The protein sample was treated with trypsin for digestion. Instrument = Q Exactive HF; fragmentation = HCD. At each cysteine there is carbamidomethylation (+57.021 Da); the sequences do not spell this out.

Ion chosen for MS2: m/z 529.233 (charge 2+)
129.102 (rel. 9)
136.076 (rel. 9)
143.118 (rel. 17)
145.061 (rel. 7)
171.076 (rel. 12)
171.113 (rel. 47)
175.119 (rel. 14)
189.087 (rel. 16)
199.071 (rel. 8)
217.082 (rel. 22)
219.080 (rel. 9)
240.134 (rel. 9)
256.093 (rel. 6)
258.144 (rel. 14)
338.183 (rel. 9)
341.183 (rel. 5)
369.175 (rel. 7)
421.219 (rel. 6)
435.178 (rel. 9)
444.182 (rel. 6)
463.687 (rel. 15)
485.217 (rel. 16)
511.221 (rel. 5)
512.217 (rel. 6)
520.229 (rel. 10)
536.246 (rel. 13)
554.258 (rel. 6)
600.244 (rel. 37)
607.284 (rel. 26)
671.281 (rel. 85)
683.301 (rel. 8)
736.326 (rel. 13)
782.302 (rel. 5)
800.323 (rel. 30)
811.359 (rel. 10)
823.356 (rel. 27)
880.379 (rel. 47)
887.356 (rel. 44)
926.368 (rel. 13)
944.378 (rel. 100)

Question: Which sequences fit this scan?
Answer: LGSEADM[+15.9949]YR, almost certain

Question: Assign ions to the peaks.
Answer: immonium Y (136.076), a2 (143.118), internal GS (145.061), b2 (171.113), y1 (175.119), internal SE-CO (189.087), internal SE-H2O (199.071), internal SE (217.082), b3-H2O (240.134), b3 (258.144), y2 (338.183), b4-H2O (369.175), y3-CH4SO (421.219), y7-H2O²⁺ (435.178), y7²⁺ (444.182), y8-H2O²⁺ (463.687), y3 (485.217), p-H2O²⁺ (520.229), y4-CH4SO (536.246), y4 (600.244), y5-CH4SO (607.284), y5 (671.281), y6-CH4SO (736.326), y6 (800.323), y7-CH4SO (823.356), y8-CH4SO (880.379), y7 (887.356), y8-H2O (926.368), y8 (944.378)

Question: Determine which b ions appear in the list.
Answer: b2 and b3.

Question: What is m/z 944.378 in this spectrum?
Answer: mz=944.378; ion=y8; description=the last 8 residues (GSEADMYR), charge 1+

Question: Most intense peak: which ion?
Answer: Ion y8 is the peak at m/z 944.378: the last 8 residues (GSEADMYR), charge 1+.